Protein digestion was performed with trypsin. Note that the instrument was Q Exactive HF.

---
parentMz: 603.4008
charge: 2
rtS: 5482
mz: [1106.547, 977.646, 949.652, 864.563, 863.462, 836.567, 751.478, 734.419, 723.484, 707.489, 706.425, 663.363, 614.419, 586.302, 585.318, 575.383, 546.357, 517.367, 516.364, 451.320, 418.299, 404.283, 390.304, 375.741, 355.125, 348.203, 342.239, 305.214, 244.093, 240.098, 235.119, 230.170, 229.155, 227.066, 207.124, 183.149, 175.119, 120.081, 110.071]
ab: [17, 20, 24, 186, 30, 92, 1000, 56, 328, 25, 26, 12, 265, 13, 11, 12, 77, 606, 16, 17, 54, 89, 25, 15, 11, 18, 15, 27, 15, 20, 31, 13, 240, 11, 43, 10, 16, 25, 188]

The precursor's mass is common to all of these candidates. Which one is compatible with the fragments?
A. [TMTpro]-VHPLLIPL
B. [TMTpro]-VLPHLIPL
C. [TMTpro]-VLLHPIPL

B. Matched b and y ion counts: 6 for A, 8 for B and 6 for C.

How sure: 0.98
Interpreted peaks:
110.071 imm(H)
207.124 int PH-CO
229.155 y2
235.119 int PH
305.214 tag ion
342.239 y3
348.203 int LPH
404.283 b1
517.367 b2
614.419 b3
723.484 a4
751.478 b4
836.567 a5
864.563 b5
949.652 a6
977.646 b6